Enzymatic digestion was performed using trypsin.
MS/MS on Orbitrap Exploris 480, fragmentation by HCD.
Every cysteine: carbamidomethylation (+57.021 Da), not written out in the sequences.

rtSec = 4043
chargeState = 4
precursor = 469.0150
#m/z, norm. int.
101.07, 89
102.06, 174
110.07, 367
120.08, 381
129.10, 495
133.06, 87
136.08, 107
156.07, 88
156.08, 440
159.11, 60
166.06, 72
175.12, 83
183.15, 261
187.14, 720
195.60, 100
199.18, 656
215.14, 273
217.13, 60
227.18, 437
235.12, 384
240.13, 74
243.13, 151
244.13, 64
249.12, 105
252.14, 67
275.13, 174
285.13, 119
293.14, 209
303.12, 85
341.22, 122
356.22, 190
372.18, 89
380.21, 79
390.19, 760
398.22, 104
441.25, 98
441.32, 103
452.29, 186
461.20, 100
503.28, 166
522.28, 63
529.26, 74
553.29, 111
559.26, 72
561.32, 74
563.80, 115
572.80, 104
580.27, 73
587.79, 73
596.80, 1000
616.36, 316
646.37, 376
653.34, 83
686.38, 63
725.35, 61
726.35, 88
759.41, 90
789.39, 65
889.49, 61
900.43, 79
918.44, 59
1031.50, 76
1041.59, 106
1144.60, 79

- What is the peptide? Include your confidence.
  ILEFNSKPNTLLLPHH
P(correct): 0.99

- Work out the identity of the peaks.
  102.06  immonium E
110.07  immonium H
120.08  immonium F
156.08  y1
195.60  y3++
199.18  a2
227.18  b2
252.14  y4++
275.13  y2-H2O
293.14  y2
356.22  b3
372.18  y3-H2O
390.19  y3
503.28  y4
522.28  b9++
563.80  b10-H2O++
572.80  b10++
616.36  y5
759.41  y13++
1041.59  y9
1144.60  b10